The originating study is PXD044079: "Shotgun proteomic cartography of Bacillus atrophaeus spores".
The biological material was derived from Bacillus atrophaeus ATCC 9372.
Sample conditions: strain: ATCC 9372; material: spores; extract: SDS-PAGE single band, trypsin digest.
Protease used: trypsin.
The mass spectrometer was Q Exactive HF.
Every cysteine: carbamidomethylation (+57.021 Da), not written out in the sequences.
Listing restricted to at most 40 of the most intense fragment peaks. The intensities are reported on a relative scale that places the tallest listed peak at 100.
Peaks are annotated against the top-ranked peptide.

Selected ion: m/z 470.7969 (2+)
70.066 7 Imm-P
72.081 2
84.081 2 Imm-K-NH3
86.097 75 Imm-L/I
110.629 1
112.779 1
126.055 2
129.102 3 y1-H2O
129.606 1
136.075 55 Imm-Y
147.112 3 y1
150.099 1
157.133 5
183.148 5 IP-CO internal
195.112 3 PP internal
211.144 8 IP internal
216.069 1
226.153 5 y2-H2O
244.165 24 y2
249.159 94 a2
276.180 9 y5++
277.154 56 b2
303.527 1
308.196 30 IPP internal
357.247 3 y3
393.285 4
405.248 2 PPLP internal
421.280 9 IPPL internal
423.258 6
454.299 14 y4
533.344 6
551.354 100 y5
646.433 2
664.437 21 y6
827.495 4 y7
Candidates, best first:
- LYIPPLPK (near certain)
Formula: C48H77N9O10
Calculated monoisotopic mass: 939.5793 Da
Explained intensity: 94%
Bond coverage: 7 of 7
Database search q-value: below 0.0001
From protein: Spore peptidoglycan hydrolase (BATR1942_18690, A0ABN3ZFU9)
Order taken from the database: none